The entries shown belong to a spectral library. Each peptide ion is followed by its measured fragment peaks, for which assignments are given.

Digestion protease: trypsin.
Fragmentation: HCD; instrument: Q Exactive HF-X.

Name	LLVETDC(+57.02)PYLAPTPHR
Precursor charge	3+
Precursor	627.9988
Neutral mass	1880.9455
peak 101.073 115
peak 120.083 350
peak 129.104 58
peak 133.045 71 "Imm-C(cam)"
peak 136.078 414 "Imm-Y"
peak 138.057 120
peak 145.099 351
peak 147.115 78
peak 171.116 83
peak 173.095 216
peak 175.122 157 "y1"
peak 185.168 39
peak 186.090 98
peak 199.111 68
peak 199.183 638 "a2"
peak 201.126 91
peak 202.056 41
peak 203.104 34
peak 212.106 39
peak 214.089 77
peak 215.142 138
peak 219.083 59
peak 227.179 504 "b2"
peak 229.121 102
peak 230.118 47
peak 233.132 166
peak 243.137 46
peak 261.127 51
peak 269.128 51
peak 271.181 47
peak 276.169 33
peak 283.148 516
peak 287.139 58
peak 299.176 78
peak 304.174 161 "y5++"
peak 311.144 185
peak 312.142 34
peak 326.249 62 "b3"
peak 330.182 39
peak 333.181 42
peak 339.692 42 "y6++"
peak 340.165 94
peak 358.178 85
peak 373.214 167
peak 375.244 43
peak 377.117 46 "internal TDC(+57.02)"
peak 390.214 55
peak 392.209 33 "y3-NH3"
peak 400.228 32
peak 409.236 286 "y3"
peak 440.709 53
peak 453.254 39
peak 455.295 39 "b4"
peak 472.709 92
peak 487.261 102
peak 490.273 47
peak 510.286 63 "y4"
peak 521.257 79
peak 522.250 35
peak 526.301 48
peak 534.767 59
peak 563.300 35
peak 580.649 53
peak 589.330 67 "y5-H2O"
peak 590.320 45
peak 600.345 102
peak 605.227 40
peak 606.319 39
peak 607.340 1000 "y5"
peak 619.832 38
peak 637.340 44
peak 650.302 197
peak 671.886 95
peak 672.389 97
peak 678.378 580 "y6"
peak 694.362 227
peak 728.909 45
peak 733.326 69
peak 740.387 57
peak 786.426 292
peak 791.464 248 "y7"
peak 793.437 107
peak 797.339 135
peak 813.393 32 "b7-H2O"
peak 828.416 36 "y14++"
peak 831.403 160 "b7"
peak 857.427 176
peak 880.409 189
peak 899.513 159
peak 944.410 222
peak 951.469 37
peak 954.530 59 "y8"
peak 958.474 187
peak 970.551 39
peak 1015.474 46
peak 1027.577 51
peak 1051.583 236 "y9"
peak 1084.595 322
peak 1091.522 52 "b9"
peak 1143.558 47
Confidence: 99%

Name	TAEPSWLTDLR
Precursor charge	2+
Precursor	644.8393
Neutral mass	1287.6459
peak 101.073 64
peak 102.057 103 "Imm-E"
peak 109.723 36
peak 116.073 44
peak 120.083 159
peak 127.089 27
peak 129.104 91
peak 130.088 36
peak 136.078 78
peak 143.083 60
peak 145.099 502 "a2"
peak 147.115 77
peak 155.083 40 "b2-H2O"
peak 157.100 55
peak 157.136 102
peak 159.094 90 "Imm-W"
peak 161.095 161
peak 171.079 91
peak 173.095 818 "b2"
peak 173.130 63
peak 175.121 87 "y1"
peak 185.095 91
peak 185.131 125
peak 185.168 25
peak 187.110 41
peak 187.146 40
peak 189.090 255
peak 191.088 25
peak 199.183 83
peak 201.091 57
peak 201.126 117
peak 209.094 43
peak 215.143 30
peak 219.153 103
peak 227.178 73
peak 229.121 72
peak 240.138 33
peak 246.126 38
peak 257.165 60
peak 258.148 94
peak 261.161 33
peak 272.163 71
peak 274.118 45
peak 275.175 163
peak 284.129 34 "b3-H2O"
peak 284.164 542
peak 288.207 496 "y2"
peak 300.159 137
peak 300.949 31
peak 302.139 173 "b3"
peak 302.176 318
peak 337.192 27
peak 345.218 50
peak 353.164 57
peak 355.205 94
peak 371.192 70
peak 373.214 311
peak 385.249 27
peak 389.220 127
peak 390.204 159
peak 403.236 58 "y3"
peak 413.247 87
peak 425.166 33
peak 454.212 81
peak 456.280 25
peak 482.208 56
peak 484.280 78
peak 485.277 72
peak 486.300 48
peak 494.273 319 "y8++"
peak 502.305 83
peak 503.293 173
peak 504.285 249 "y4"
peak 523.259 31
peak 597.367 31
peak 615.390 30
peak 616.383 94
peak 617.371 337 "y5"
peak 686.436 43
peak 687.420 142
peak 700.341 59 "internal PSWLTD"
peak 783.376 32
peak 785.439 42 "y6-H2O"
peak 801.459 100
peak 802.449 465
peak 835.433 66
peak 840.395 65
peak 890.484 207 "y7"
peak 914.539 58
peak 915.534 365
peak 953.497 25
peak 969.537 38 "y8-H2O"
peak 985.585 39
peak 986.571 351
peak 987.543 1000 "y8"
peak 1041.523 45
peak 1063.544 56
peak 1098.575 38 "y9-H2O"
peak 1099.661 92
peak 1116.585 93 "y9"
Confidence: 99%